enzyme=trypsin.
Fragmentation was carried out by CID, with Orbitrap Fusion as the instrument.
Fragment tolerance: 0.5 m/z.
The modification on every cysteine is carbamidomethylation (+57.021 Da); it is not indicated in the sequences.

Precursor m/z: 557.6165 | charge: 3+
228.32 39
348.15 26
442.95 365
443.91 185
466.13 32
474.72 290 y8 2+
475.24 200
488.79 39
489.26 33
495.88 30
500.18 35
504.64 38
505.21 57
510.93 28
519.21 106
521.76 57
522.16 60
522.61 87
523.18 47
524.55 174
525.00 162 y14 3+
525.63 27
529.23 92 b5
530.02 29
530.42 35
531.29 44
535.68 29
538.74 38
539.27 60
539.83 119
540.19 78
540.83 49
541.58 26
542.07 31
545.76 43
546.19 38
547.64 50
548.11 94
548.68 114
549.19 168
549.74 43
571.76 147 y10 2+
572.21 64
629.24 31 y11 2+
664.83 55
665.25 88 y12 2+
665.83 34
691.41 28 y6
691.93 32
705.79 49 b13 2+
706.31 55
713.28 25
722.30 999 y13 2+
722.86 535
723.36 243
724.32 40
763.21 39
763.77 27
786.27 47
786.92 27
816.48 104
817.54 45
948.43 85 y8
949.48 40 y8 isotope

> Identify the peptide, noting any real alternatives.
VKDADGHPCFALVNK
ID confidence: 99%